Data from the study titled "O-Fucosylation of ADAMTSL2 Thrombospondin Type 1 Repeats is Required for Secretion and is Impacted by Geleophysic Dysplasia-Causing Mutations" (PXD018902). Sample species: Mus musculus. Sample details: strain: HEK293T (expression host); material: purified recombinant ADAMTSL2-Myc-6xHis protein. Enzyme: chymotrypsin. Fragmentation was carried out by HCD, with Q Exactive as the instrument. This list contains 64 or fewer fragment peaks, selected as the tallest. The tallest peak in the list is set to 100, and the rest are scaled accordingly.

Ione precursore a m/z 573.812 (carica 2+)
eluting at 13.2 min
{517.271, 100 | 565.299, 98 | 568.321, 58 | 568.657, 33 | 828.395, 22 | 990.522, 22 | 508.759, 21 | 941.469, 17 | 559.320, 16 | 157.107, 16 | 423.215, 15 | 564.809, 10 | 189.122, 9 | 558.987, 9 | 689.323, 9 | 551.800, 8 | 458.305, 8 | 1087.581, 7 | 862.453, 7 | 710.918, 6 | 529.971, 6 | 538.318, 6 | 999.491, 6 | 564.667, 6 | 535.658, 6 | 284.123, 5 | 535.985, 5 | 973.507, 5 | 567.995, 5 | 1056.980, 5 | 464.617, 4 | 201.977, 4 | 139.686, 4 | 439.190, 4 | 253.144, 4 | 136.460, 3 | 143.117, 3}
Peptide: RQTSSERLGL (confidence 0.99)
Modified residues: none; Monoisotopic mass: 1145.6153 Da; Cleavages seen: 5 of 9
Ions assigned: 189.122: y_2, 423.215: b_7++, 458.305: y_4, 564.809: parent-H2O++, 565.299: parent-NH3++, 689.323: b_6, 828.395: b_7-NH3, 862.453: y_8, 941.469: b_8-NH3, 973.507: y_9-NH3, 990.522: y_9